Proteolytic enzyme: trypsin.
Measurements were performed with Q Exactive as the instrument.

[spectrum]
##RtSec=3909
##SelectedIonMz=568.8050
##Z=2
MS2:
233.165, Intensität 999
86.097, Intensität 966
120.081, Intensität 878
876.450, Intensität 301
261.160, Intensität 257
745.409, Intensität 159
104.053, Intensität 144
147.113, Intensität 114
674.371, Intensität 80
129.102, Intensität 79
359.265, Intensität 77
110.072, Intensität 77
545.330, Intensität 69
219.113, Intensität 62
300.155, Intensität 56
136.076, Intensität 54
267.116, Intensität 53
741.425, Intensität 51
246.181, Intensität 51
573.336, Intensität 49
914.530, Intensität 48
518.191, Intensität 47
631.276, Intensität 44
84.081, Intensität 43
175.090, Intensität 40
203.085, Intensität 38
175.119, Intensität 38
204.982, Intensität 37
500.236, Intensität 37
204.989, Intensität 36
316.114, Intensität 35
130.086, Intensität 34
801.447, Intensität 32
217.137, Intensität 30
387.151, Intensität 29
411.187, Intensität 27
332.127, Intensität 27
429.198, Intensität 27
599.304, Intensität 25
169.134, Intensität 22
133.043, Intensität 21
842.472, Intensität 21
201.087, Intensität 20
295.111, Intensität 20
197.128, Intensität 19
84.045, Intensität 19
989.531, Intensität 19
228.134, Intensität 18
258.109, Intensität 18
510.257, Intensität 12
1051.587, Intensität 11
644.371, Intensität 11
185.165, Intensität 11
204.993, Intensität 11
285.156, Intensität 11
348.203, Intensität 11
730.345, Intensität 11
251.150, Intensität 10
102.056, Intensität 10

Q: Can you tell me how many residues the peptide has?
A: 10 amino acid residues.

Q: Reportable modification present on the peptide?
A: No reportable modification.

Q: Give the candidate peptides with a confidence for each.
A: FIMAEGELVK
Probability: 99%

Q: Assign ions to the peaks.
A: Imm-E-H2O = 84.045; Imm-K-NH3 = 84.081; Imm-L/I = 86.097; Imm-E = 102.056; Imm-M = 104.053; Imm-F = 120.081; y_1-H2O = 129.102; y_1-NH3 = 130.086; y_1 = 147.113; int. MA-CO = 175.090; int. AE = 201.087; int. MA = 203.085; a_2 = 233.165; y_2 = 246.181; int. AEG = 258.109; b_2 = 261.160; int. GEL = 300.155; int. EGE = 316.114; int. MAE = 332.127; y_3 = 359.265; int. AEGE = 387.151; int. EGEL = 429.198; y_5 = 545.330; y_6 = 674.371; y_7 = 745.409; y_8 = 876.450; y_9 = 989.531

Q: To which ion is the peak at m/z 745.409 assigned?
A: The ion y_7 accounts for m/z 745.409: the last 7 residues (AEGELVK), charge 1+.

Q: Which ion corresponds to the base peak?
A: The peak at m/z 233.165 is the ion a_2, which here means the first 2 residues (FI), charge 1+, minus CO.

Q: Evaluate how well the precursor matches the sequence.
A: From the calculated m/z, 568.8046, an error of +0.6 ppm follows.